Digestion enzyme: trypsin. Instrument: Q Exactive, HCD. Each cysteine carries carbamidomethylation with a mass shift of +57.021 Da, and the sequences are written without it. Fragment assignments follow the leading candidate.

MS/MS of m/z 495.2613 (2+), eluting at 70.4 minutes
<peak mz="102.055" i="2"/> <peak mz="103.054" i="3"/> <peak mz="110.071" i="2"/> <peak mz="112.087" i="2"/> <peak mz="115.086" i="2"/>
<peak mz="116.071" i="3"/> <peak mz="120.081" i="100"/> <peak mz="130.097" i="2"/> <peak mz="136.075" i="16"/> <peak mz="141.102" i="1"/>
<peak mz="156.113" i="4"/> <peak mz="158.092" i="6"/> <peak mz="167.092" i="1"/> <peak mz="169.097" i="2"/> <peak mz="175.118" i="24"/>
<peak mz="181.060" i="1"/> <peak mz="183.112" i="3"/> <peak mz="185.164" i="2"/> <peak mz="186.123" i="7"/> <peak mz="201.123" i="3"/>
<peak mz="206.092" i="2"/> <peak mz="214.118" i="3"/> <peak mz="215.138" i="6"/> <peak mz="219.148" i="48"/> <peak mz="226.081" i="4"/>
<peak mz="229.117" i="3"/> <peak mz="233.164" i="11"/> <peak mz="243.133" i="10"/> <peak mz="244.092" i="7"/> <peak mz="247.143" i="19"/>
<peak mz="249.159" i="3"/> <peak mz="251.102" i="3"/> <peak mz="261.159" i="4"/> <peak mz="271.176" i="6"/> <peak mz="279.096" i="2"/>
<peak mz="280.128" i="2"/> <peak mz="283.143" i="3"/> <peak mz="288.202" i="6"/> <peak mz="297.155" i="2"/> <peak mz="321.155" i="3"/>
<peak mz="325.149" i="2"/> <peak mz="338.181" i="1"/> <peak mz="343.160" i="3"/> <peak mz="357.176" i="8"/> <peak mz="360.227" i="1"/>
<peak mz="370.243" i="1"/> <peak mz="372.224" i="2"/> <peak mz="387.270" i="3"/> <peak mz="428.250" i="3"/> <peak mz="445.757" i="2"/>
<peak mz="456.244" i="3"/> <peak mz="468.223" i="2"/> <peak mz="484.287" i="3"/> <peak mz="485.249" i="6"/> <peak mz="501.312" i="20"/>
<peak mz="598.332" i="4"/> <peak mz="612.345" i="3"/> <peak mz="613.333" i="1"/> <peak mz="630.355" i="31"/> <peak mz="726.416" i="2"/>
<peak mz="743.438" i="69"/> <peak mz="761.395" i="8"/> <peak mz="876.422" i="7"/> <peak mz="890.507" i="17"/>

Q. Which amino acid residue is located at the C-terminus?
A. Arginine, symbol R.

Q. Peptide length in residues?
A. 7 residues in total.

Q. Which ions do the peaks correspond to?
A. 175.118 = y1; 338.181 = y2; 485.249 = y3; 598.332 = y4; 761.395 = y5; 876.422 = y6; 229.117 = b2; 158.092 = y1-17; 321.155 = y2-17; 468.223 = y3-17; 201.123 = a2; 112.087 = imm R-17; 120.081 = imm F; 136.075 = imm Y

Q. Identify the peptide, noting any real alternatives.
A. IDYIFYR (90%)
Further peaks fit a co-eluting peptide: VFLENVIR [z=2] - 247.143 = b2; 288.202 = y2; 360.227 = b3; 387.270 = y3; 501.312 = y4; 630.355 = y5; 743.438 = y6; 890.507 = y7